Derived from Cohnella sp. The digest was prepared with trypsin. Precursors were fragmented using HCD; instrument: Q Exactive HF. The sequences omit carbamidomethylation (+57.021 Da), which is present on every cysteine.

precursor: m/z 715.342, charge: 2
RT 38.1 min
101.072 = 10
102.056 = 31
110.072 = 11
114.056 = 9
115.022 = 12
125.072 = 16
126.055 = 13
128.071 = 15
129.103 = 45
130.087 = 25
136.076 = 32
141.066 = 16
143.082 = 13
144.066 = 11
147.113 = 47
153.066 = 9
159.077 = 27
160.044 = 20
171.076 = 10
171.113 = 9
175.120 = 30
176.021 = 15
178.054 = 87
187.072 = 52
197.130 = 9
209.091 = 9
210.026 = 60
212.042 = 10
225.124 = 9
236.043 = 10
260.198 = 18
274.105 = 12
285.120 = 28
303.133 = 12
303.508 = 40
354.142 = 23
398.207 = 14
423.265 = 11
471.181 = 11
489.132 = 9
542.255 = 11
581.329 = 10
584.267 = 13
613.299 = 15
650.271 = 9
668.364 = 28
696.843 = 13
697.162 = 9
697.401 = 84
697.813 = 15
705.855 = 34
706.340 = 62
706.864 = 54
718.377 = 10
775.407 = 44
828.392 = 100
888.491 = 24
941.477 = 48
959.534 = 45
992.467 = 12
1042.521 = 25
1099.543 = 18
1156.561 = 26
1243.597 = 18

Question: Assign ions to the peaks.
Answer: 147.113 y1, 260.198 y2, 423.265 y3, 581.329 y5, 668.364 y6, 828.392 y7, 941.477 y8, 1042.521 y9, 1099.543 y10, 1156.561 y11, 1243.597 y12, 187.072 b2, 274.105 b3, 129.103 y1-18, 130.087 y1-17, 613.299 y12-18(2+), 471.181 b6-18, 584.267 b7-18, 159.077 a2, 706.340 prec-18(2+), 303.133 internal SGGT, 102.056 Imm-E, 136.076 Imm-Y

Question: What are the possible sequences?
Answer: GESGGTICSSAYIK
Reliability: 0.99
Other possibilities: -

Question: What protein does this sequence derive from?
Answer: Sporulation protein YhbH (yhbH, A0ABT6TD60, Cohnella hashimotonis), residues 268 to 281.

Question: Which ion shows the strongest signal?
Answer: The peak at m/z 828.392 is assigned to y7, which represents the last 7 residues (CSSAYIK), charge 1+.

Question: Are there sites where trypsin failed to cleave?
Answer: None.